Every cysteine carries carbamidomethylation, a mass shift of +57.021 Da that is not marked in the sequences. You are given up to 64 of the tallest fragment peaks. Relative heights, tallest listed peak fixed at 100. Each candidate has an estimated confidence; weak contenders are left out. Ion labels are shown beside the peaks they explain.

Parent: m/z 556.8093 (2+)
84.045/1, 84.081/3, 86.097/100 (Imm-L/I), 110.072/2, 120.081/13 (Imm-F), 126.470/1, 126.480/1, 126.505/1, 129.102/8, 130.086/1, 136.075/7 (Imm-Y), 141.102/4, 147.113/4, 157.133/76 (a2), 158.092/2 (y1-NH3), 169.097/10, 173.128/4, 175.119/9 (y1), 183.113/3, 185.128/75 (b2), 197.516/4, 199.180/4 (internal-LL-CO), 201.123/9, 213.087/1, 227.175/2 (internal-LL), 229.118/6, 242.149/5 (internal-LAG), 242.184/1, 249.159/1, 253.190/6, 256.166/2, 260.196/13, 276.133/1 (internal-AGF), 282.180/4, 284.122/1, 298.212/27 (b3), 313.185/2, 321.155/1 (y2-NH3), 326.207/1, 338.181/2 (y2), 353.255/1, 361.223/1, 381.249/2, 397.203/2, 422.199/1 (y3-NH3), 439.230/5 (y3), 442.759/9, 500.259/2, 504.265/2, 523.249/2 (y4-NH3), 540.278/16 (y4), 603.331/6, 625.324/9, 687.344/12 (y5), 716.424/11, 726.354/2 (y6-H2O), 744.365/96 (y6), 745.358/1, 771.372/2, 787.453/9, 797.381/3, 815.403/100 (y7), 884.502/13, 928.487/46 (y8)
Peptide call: ALLAGFTTYR
Posterior probability: 99%
Modified residues: none
Calculated monoisotopic mass: 1111.6026 Da
Error: +1.3 ppm
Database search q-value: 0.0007
Protein match: Amidohydrolase-related domain-containing protein (SMACR_05765, A0A8S8ZPP5)
Location: 117-126
Protein's organism: Sordaria macrospora
Observed mass: 1111.604 Da

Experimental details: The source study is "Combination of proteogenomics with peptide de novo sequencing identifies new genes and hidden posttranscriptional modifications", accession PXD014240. The analysed material came from Sordaria macrospora. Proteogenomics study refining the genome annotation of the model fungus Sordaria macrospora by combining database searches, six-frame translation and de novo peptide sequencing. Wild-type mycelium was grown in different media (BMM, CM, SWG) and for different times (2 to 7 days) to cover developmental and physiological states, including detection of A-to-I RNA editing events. Experimental condition: strain: R19027 (wild type); genotype: wild type; genome: PRJNA391581; material: mycelium; time: 7 days; medium: BMM liquid medium; method: trypsin digestion, pH 8. Peptides were produced with trypsin as the protease.